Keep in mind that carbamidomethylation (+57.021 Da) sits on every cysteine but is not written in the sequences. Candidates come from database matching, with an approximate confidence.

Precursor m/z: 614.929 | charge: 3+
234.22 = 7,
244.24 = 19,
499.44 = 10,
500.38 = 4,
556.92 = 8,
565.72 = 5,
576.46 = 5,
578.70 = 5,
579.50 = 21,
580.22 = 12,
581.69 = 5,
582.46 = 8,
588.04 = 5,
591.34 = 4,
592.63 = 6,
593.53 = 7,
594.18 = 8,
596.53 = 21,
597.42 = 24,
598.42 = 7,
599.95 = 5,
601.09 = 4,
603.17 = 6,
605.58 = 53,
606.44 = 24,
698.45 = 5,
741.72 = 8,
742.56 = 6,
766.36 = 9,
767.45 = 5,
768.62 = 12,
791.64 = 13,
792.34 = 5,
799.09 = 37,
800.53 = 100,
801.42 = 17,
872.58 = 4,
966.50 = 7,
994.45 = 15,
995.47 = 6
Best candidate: VM(+15.99)NSEGEM(+15.99)TEKSEDPK (confidence 90%)
Mods: oxidation on M2 and oxidation on M8; Molecular formula: C72H119N19O33S2; Bond coverage: 6 of 15
Fragment annotation: y2 = 244.24; y10-H2O++ = 596.53; y10++ = 605.58; y12++ = 698.45; y13++ = 741.72; y14++ = 799.09; b14++ = 800.53; y15++ = 872.58

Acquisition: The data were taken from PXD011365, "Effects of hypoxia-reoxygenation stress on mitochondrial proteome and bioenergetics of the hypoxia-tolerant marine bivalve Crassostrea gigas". Organism: Magallana gigas. Sample details: material: gill mitochondria; extract: phosphoprotein-enriched mitochondrial proteins. Enzyme: trypsin. MS2 resolution: low (0.5 m/z tolerance).